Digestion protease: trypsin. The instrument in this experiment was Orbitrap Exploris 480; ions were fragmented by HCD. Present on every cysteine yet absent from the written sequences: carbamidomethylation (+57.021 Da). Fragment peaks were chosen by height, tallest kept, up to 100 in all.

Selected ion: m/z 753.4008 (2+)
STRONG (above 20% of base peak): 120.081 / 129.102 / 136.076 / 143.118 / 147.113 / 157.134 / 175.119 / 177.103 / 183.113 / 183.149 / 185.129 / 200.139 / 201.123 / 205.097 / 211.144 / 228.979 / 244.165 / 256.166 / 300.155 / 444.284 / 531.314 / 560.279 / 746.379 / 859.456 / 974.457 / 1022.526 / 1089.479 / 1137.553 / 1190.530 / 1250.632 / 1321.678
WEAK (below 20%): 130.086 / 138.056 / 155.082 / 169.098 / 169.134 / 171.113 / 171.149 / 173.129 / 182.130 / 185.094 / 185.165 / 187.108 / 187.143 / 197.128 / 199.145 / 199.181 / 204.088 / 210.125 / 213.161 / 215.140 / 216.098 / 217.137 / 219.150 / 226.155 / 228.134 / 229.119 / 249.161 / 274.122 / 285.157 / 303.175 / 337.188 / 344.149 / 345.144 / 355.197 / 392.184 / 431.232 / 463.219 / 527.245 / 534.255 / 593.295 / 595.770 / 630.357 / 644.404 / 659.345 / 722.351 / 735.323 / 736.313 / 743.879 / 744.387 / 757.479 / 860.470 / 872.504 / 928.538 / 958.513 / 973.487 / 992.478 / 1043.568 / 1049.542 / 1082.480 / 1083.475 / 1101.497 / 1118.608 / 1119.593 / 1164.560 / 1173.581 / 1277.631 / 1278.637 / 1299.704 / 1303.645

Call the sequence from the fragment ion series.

The precursor ion at m/z 753.4008 carries charge 2+, so its neutral mass is 1504.787 Da.

Here is the y series, read from the C-terminus and starting from water plus a proton (19.018):
y1 175.119: +156.101 = R
y2 303.175: +128.056 = Q
y3 431.232: +128.057 = Q
y4 560.279: +129.047 = E
y5 659.345: +99.066 = V
y6 746.379: +87.034 = S
y7 859.456: +113.077 = L/I
y8 1022.526: +163.070 = Y
y9 1137.553: +115.027 = D
y10 1250.632: +113.079 = L/I
y11 1321.678: +71.046 = A
MH+ - last y ion: 184.12 = a gap that fits A + L/I (order open)

Take a proton (1.007) as the start and read the b series from the N-terminus:
b2 185.129: +184.122 = a gap that fits A + L/I (order open)
b3 256.166: +71.037 = A

What the steps support is [184.122 Da]ALDYLSVEQQR; they leave the rest open. L stands for leucine or isoleucine, which have the same mass.

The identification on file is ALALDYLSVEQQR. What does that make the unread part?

184.122 = AL (calculated 184.121)
Calculated mass 1504.789 Da; observed 1504.787 Da.

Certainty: 0.99
Matched peaks: 136.076 Imm-Y; 157.134 a2; 175.119 y1; 185.129 b2; 256.166 b3; 300.155 int(ALD); 303.175 y2; 392.184 int(LDY); 431.232 y3; 463.219 int(ALDY); 560.279 y4; 659.345 y5; 744.387 prec-18^2+; 746.379 y6; 859.456 y7; 1022.526 y8; 1137.553 y9; 1250.632 y10; 1321.678 y11